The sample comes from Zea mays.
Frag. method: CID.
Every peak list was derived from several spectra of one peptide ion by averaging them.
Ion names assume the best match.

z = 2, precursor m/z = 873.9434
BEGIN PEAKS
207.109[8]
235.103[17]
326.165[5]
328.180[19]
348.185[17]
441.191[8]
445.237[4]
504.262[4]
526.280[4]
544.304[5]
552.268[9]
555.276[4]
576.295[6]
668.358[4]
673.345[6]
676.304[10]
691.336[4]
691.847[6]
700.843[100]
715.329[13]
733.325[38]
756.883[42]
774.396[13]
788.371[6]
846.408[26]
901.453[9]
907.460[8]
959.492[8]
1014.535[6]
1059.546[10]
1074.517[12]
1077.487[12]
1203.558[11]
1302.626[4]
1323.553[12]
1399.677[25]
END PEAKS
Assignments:
- 756.883: y(14)^2
- 733.325: y(7)
- 846.408: y(8)
- 1399.677: y(13)
- 235.103: b(2)
- 348.185: b(3)
- 1074.517: y(10)
- 1203.558: y(11)
- 676.304: y(6)
- 901.453: b(8)
- 959.492: y(9)
- 207.109: a(2)
- 441.191: int(PVED)
- 673.345: b(6)
- 691.847: y(13)-18^2 isotope
- 788.371: b(7)
- 1014.535: b(9)
- 326.165: int(PVE)
- 544.304: b(5)
- 1302.626: y(12)
- 445.237: b(4)
- 504.262: y(4)
- 691.336: y(13)-18^2
Peptide call: AYLPVEDILGGDEIDK
How sure: confident, 99%
Competing matches: none
PTMs: none
Formula: C78H123N17O28
Theoretical neutral mass: 1745.8723 Da
Backbone bonds with an ion: 10 of 15
Residues whose order the peaks leave open: A1-Y2, G11-D12, E13-K16